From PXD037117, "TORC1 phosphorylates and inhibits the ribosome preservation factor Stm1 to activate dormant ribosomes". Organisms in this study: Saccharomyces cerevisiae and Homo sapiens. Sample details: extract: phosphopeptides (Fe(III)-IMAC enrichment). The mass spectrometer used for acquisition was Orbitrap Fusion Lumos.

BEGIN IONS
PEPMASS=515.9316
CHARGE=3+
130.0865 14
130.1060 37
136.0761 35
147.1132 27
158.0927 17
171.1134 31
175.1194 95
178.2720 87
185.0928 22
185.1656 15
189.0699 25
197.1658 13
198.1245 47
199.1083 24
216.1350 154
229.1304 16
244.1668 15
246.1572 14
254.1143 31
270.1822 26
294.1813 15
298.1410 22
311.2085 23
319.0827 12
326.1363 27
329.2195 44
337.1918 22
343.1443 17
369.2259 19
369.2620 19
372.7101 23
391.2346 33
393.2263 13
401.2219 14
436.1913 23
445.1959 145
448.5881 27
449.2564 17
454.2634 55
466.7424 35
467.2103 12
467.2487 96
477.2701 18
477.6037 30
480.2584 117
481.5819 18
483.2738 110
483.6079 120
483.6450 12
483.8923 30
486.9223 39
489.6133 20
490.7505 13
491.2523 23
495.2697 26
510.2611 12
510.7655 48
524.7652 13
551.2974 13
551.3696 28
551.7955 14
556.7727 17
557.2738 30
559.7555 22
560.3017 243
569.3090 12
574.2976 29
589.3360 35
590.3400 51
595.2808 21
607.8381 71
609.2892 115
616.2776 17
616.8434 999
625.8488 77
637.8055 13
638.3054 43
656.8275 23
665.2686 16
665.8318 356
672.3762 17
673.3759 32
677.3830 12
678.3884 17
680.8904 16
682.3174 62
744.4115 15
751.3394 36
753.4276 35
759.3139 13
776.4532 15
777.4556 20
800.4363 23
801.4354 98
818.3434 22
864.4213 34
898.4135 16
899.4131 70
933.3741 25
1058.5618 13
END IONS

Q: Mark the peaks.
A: 175.12: y1+, 246.16: y2+, 393.23: y3+, 480.26: y4+, 595.28: y5+, 682.32: y6+, 559.76: y9++, 609.29: y10++, 665.83: y11++, 486.92: y12+++, 216.14: b2+, 329.22: b3+, 158.09: y1-NH3+, 229.13: y2-NH3+, 751.34: y7-H3PO4+, 864.42: y8-H3PO4+, 510.77: y9-H3PO4++, 560.30: y10-H3PO4++, 616.84: y11-H3PO4++, 656.83: y11-H2O++, 680.89: y12-H3PO4++, 198.12: b2-H2O+, 199.11: b2-NH3+, 311.21: b3-H2O+, 467.25: b8-H2O++, 524.77: b9-H2O++, 483.27: precursor-H3PO4+++, 510.26: precursor-NH3+++, 369.26: int(LVR), 483.61: precursor-H3PO4+++ isotope

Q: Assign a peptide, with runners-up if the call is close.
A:
1. SKLVRLS[Phospho]SDSFAR: 95%